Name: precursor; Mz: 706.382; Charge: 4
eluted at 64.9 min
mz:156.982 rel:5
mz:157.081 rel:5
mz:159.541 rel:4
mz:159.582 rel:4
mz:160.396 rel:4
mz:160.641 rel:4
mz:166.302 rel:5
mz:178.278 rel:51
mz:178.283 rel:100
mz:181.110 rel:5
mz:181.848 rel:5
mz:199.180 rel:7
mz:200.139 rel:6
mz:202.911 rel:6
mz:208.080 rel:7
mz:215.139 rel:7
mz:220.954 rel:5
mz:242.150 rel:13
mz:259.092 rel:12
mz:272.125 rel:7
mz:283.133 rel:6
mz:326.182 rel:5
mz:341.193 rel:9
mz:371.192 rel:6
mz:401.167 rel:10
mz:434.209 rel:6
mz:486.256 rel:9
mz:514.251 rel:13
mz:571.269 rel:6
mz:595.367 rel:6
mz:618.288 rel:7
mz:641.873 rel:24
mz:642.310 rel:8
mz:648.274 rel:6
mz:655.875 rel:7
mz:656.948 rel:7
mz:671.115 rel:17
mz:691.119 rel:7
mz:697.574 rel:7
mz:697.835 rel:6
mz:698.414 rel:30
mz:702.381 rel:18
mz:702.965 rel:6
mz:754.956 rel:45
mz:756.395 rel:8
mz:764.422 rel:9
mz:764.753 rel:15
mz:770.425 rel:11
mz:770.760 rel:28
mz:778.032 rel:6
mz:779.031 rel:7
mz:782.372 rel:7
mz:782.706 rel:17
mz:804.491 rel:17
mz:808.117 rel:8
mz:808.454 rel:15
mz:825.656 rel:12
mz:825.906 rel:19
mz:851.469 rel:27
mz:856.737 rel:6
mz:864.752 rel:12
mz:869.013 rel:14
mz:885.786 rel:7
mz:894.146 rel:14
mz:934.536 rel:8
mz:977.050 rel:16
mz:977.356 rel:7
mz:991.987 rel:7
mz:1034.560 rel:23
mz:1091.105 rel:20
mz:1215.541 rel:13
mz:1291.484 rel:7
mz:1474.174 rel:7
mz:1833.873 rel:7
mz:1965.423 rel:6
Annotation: 341.193 y3 | 641.873 y11 2+ | 698.414 y12 2+ | 754.956 y13 2+ | 804.491 y14 2+ | 869.013 y15 2+ | 977.050 y17 2+ | 1034.560 y18 2+ | 1091.105 y19 2+ | 770.425 y20 3+ | 808.117 y21 3+ | 894.146 y23 3+ | 272.125 b3 | 401.167 b4 | 514.251 b5 | 642.310 b6 | 1215.541 b11 | 486.256 a5 | 371.192 ELQ internal | 770.760 y20 3+ iso1 | 808.454 y21 3+ iso1
Likeliest peptide: AAEELQIDSEEVLILQHLILSHHGK (99%)
Modifications: none
Calculated mass: 2821.4974 Da
Bond coverage: 13 of 24
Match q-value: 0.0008
Protein: 3'-5' exoribonuclease YhaM (yhaM, O07521)
Location: 229-253
Organism: Bacillus subtilis
Stretches of unproven order: S9-E10, L15-H22, H23-K25

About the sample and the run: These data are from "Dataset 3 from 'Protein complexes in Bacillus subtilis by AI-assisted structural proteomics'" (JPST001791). The specimen is from Bacillus subtilis subsp. subtilis str. 168. The proteins were cleaved with trypsin. Data acquired on Orbitrap Fusion Lumos.